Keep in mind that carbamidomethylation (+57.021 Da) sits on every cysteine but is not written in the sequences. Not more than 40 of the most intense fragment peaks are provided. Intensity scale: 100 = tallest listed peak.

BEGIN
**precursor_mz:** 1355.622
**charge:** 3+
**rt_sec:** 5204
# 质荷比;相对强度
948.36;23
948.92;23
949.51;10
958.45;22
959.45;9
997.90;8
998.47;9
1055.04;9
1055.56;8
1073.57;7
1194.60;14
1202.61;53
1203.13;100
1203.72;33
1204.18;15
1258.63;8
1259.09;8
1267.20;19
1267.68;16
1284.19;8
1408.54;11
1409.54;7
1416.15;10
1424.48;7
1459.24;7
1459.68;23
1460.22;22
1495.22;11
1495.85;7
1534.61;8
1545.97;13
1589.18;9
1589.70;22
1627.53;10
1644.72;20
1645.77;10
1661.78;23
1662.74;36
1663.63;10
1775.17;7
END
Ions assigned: 958.45 -> y9+; 1073.57 -> y10+; 1408.54 -> y13+; 948.92 -> y19++; 997.90 -> y20++; 1202.61 -> y24++; 1459.68 -> y28++; 1661.78 -> b15+; 1055.56 -> y10-H2O+; 1644.72 -> b15-NH3+; 959.45 -> y9+ isotope; 1409.54 -> y13+ isotope; 1645.77 -> b15-NH3+ isotope
Best hit: SEITSNEQSTAAQWQPQALVSANGGTPTHDSGPQGGWNR (confidence 60%) or another sequence or form (confidence 40%)
Precursor neutral mass: 4063.844 Da

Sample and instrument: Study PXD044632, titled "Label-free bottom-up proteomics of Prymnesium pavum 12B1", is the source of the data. The origin of the sample is Prymnesium parvum. Sample details: strain: 12B1; material: lyophilized cell pellet; extract: tryptic peptides (urea/SDS lysate). Peptides were produced with trypsin as the protease. Fragmentation by CID; spectra measured on Orbitrap Fusion. MS2 resolution: low (0.5 m/z tolerance).